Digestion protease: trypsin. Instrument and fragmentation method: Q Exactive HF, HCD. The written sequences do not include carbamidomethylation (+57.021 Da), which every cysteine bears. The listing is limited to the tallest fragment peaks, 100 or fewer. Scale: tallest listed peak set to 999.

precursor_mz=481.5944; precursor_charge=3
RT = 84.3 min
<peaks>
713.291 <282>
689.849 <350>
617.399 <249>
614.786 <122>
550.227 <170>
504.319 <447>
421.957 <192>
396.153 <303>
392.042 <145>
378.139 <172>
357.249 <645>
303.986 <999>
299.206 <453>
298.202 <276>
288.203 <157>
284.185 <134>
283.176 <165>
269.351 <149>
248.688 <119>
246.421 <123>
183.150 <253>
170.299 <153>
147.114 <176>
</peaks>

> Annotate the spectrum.
147.114	y1
357.249	y3
378.139	b3-H2O
396.153	b3
504.319	y4
550.227	b5
617.399	y5
713.291	b6

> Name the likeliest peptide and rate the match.
EHEPGYLIFPLK, 0.99

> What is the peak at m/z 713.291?
At m/z 713.291 the ion is b6, which denotes the first 6 residues (EHEPGY), charge 1+.

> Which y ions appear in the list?
y1, y3, y4 and y5.

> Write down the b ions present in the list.
b3, b5 and b6.